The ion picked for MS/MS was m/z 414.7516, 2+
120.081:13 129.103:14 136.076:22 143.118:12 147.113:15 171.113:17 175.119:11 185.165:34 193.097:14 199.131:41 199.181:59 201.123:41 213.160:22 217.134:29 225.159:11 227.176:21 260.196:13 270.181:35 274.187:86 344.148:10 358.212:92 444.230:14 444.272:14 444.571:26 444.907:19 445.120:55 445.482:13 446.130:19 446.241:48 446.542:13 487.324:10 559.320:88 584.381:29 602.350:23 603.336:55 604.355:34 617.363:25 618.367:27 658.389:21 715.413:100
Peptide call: LGVLGDVR
Estimated confidence: near certain, 99%
Error: +2.6 ppm | Intensity explained: 45% | From protein: Arf-GAP with GTPase, ANK repeat and PH domain-containing protein 2 (Agap2, Q8CGU4) | Measured neutral mass: 827.489 Da | Residues the ladder does not order: G5-D6
Peak assignments: a2 at 143.118, b2 at 171.113, y1 at 175.119, int(VL-CO) at 185.165, int(VL) at 213.160, b3 at 270.181, y2 at 274.187, y7^2+ at 358.212, y4 at 446.241, y5 at 559.320, y6 at 658.389, y7 at 715.413

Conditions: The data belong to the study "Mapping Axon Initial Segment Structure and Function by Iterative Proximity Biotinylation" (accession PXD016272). The sample was prepared from Rattus norvegicus. Sample details: strain: Sprague-Dawley; material: primary hippocampal neurons; extract: streptavidin pull-down of biotinylated proteins. The protease used was trypsin. Precursors were fragmented using HCD.